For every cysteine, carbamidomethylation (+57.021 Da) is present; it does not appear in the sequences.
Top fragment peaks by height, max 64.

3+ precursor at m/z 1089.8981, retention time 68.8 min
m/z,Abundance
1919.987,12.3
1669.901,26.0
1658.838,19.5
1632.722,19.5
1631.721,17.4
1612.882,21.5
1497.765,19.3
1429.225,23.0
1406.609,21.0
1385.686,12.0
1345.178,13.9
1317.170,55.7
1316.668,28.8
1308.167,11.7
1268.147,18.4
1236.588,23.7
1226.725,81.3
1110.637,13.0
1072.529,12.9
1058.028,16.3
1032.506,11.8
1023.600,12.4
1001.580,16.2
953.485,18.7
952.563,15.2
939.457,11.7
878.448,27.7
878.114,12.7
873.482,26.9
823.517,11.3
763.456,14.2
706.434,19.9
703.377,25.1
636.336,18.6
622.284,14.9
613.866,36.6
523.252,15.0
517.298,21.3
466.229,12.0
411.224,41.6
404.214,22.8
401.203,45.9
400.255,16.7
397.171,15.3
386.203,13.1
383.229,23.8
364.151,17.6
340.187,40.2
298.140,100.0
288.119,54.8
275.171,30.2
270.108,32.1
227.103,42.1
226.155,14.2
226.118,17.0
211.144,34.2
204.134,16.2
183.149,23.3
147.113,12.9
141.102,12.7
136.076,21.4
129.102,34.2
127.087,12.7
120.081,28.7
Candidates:
1. IPEAPAGPPSDFGLFLSDDDPKKGIWLEAGK (99%)
Modifications: none
Mass error: +6.9 ppm
Share of listed intensity explained: 63%
Protein: Talin-1 (TLN1, Q9Y490)
Protein's organism: Homo sapiens
Precursor neutral mass: 3266.672 Da
Peak identities:
* 120.081 = imm(F)
* 129.102 = y1-18
* 147.113 = y1
* 183.149 = a2
* 204.134 = y2
* 211.144 = b2
* 226.118 = internal PAG
* 226.155 = internal PK
* 227.103 = internal PE
* 275.171 = y3
* 298.140 = internal PEA
* 340.187 = b3
* 383.229 = a4
* 386.203 = y4-18
* 397.171 = internal PPSD
* 404.214 = y4
* 411.224 = b4
* 466.229 = internal PEAPA
* 517.298 = y5
* 523.252 = internal PEAPAG
* 613.866 = y11^2
* 636.336 = b7
* 703.377 = y6
* 873.482 = y8
* 1001.580 = y9
* 1032.506 = b11
* 1226.725 = y11
* 1236.588 = b13
* 1268.147 = y23^2
* 1308.167 = y24-17^2
* 1316.668 = y24^2
* 1317.170 = y24^2+i
* 1345.178 = y25^2
* 1429.225 = y27^2
* 1658.838 = y15

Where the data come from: Sample origin: Homo sapiens. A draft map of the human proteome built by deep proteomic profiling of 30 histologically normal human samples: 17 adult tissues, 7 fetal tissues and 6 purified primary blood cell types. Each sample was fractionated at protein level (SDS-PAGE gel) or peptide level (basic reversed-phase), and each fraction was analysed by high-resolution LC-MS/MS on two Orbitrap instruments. Recorded for this sample: clinical group: histologically normal; time: adult; material: natural killer cells; extract: basic reversed-phase peptide fractionation; method: basic reversed-phase fractionation, LTQ Orbitrap Elite; fraction: 17. Digestion of the proteins employed trypsin. Peptides were fragmented with HCD.